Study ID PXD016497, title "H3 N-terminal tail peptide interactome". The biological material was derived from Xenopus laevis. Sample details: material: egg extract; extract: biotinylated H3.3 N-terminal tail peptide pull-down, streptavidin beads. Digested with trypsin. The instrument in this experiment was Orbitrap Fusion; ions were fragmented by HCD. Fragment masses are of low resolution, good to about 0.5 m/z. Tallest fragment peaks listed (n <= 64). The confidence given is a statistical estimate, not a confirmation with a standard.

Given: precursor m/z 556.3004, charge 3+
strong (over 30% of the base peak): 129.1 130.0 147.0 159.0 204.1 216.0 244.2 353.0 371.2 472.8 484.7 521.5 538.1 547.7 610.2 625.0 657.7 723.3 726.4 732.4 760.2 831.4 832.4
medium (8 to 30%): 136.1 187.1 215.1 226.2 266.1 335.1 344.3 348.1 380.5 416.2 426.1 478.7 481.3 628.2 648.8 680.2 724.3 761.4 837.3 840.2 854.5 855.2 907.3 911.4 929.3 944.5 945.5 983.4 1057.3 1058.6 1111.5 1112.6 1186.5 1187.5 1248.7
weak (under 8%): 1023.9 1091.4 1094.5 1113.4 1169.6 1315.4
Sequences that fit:
1. SQHQELLATIRADGK: 0.99
PTMs: none; Calculated mass: 1665.8798 Da; Bond coverage: 9 of 14; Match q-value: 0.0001
Marked peaks:
147.0,y1
204.1,y2
216.0,b2
335.1,b3-H2O
353.0,b3
380.5,y7(2+)
416.2,y8(2+)
472.8,y9(2+)
481.3,b4
484.7,y13(3+)
610.2,b5
648.8,y12-H2O(2+)
657.7,y12(2+)
723.3,b6
726.4,y13(2+)
732.4,b13(2+)
760.2,y7
831.4,y8
832.4,y8 iso1
907.3,b8
944.5,y9
945.5,y9 iso1
1169.6,y11-NH3
1186.5,y11
1187.5,y11 iso1